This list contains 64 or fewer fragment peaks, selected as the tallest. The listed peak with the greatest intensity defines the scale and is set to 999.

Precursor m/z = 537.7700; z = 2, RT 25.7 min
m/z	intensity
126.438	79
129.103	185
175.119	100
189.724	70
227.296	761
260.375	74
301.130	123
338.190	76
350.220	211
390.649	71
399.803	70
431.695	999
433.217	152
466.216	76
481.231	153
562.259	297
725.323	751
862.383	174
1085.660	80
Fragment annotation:
| m/z | ion |
|---|---|
| 431.70 | y8^2 |
| 725.32 | y7 |
| 562.26 | y6 |
| 350.22 | b3 |
| 862.38 | y8 |
| 481.23 | y9^2 |
| 433.22 | y5 |
| 301.13 | int HY |
| 175.12 | y1 |
Matches:
- LVHYEGGGSR [99%]
Modifications: none | Chemical formula: C46H71N15O15 | Error: +0.0 ppm

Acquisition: Sampled organism(s): Arabidopsis thaliana. Experimental condition: strain: Col-0; material: seedlings, 7-day-old; extract: streptavidin pull-down of biotinylated proteins, on-bead trypsin digest. Digestion: trypsin. Setup: Orbitrap Exploris 480, HCD.